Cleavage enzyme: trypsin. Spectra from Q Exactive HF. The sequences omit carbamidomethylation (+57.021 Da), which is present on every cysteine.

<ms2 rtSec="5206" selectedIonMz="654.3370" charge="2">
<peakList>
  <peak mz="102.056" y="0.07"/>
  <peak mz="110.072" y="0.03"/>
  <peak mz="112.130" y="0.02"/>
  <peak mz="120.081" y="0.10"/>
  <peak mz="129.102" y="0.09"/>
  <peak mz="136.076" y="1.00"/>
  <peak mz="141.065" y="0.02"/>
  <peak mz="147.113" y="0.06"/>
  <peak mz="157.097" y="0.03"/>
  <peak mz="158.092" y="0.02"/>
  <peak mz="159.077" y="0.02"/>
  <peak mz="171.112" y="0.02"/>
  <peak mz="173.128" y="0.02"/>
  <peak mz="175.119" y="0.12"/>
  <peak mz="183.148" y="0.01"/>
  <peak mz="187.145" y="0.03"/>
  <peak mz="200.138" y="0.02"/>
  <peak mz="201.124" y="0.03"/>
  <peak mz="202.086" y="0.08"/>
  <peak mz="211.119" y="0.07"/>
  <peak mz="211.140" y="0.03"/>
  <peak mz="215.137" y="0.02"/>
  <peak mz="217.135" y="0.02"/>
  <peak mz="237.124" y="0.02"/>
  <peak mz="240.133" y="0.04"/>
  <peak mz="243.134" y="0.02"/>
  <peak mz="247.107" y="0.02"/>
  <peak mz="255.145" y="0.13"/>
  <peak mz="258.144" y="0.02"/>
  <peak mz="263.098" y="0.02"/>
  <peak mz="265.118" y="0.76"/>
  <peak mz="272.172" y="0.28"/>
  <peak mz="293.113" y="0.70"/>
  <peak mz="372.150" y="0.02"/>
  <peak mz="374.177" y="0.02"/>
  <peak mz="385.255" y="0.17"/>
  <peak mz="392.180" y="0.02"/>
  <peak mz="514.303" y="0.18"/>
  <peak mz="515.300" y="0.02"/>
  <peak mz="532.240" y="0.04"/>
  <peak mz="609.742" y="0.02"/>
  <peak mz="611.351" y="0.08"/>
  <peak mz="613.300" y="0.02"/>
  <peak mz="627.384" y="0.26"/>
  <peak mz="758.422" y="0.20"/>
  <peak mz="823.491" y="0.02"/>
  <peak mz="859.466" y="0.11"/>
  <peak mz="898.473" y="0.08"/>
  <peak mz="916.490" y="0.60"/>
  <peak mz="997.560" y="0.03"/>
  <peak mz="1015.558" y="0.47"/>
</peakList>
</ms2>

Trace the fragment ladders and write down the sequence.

The 2+ precursor ion, m/z 654.3370, has neutral mass 1306.659 Da.

y-ion series, C-terminus onward, starting at 19.018 (water plus a proton):
y1 175.119: +156.101 = R
y2 272.172: +97.053 = P
y3 385.255: +113.083 = L/I
y4 514.303: +129.048 = E
y5 627.384: +113.081 = L/I
y6 758.422: +131.038 = M
y7 859.466: +101.044 = T
y8 916.490: +57.024 = G
y9 1015.558: +99.068 = V
Interval from the last y ion to the full peptide (MH+): 292.11 = tentatively E + Y, order unknown

b series | from N-terminus | start H+ (1.007):
b2 293.113: +292.106 = tentatively E + Y, order unknown
b3 392.180: +99.067 = V

That gives <292.106>VGTMLELPR; these steps do not settle the rest. Mass does not tell L from I, so L stands for either.

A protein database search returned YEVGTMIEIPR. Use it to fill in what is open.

292.106: YE, 292.106 by calculation
The peptide's calculated mass is 1306.659 Da.

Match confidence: confident
Fragment assignments: 102.056 is imm(E); 129.102 is int(VG-CO); 136.076 is imm(Y); 141.065 is int(GT-H2O); 157.097 is int(VG); 158.092 is y1-NH3; 159.077 is int(GT); 175.119 is y1; 215.137 is int(IE-CO); 240.133 is int(VGT-H2O); 243.134 is int(IE); 255.145 is y2-NH3; 258.144 is int(VGT); 265.118 is a2; 272.172 is y2; 293.113 is b2; 374.177 is int(MIE); 385.255 is y3; 392.180 is b3; 514.303 is y4; 532.240 is b5-H2O; 627.384 is y5; 758.422 is y6; 859.466 is y7; 898.473 is y8-H2O; 916.490 is y8; 1015.558 is y9